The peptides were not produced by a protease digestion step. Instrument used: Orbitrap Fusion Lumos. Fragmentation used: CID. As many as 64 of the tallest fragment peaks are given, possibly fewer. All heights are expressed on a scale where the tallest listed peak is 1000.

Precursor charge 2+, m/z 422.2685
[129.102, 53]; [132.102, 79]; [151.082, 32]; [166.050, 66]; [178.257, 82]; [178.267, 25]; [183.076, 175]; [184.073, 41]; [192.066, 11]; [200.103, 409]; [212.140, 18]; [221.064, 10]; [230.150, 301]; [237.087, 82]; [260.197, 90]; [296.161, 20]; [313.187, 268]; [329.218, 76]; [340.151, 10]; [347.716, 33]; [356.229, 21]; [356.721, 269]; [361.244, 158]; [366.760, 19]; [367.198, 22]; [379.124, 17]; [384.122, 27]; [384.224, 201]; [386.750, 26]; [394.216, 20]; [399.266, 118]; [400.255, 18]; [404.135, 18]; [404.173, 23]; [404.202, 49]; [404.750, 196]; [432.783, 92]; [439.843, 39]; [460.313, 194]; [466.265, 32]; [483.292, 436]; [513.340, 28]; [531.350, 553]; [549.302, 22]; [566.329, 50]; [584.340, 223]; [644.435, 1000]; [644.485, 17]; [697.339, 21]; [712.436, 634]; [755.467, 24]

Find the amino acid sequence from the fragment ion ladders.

The precursor sits at m/z 422.2685 with charge 2+, so the neutral mass is 842.522 Da.

Here is the y series, read from the C-terminus and starting from water plus a proton (19.018):
y1 132.102: +113.084 = L/I
y2 260.197: +128.095 = K
y3 361.244: +101.047 = T
y4 460.313: +99.069 = V
y5 531.350: +71.037 = A
y6 644.435: +113.085 = L/I
Subtract the last y ion from the whole peptide (MH+): 199.09 = a mass that would fit A + Q

Here is the b series, read from the N-terminus and starting from a proton (1.007):
b2 200.103: +199.096 = a mass that would fit A + Q
b3 313.187: +113.084 = L/I
b4 384.224: +71.037 = A
b5 483.292: +99.068 = V
b6 584.340: +101.048 = T
b7 712.436: +128.096 = K
Mass difference, last b ion to MH+ minus H2O: 113.08 = L/I

These singly charged ions give only part of the sequence: [199.096]LAVTKL. L stands for leucine or isoleucine, which have the same mass.

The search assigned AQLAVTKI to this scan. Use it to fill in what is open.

AQ weighs 199.096, for the gap of 199.096.
Peptide mass: 842.523 Da (calculated).

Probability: 0.99
Peak annotations:
132.102 y1 +I
260.197 y2 +K
361.244 y3 +T
460.313 y4 +V
531.350 y5 +A
644.435 y6 +L
386.750 y7 2+ +Q
200.103 b2 +AQ
313.187 b3 +L
384.224 b4 +A
483.292 b5 +V
584.340 b6 +T
712.436 b7 +K
356.721 b7 2+
513.340 y5-H2O
755.467 y7-NH3
183.076 b2-NH3
296.161 b3-NH3
367.198 b4-NH3
466.265 b5-NH3
566.329 b6-H2O
347.716 b7-H2O 2+
356.229 a4
212.140 int TK-H2O
230.150 int TK
329.218 int VTK
400.255 int AVTK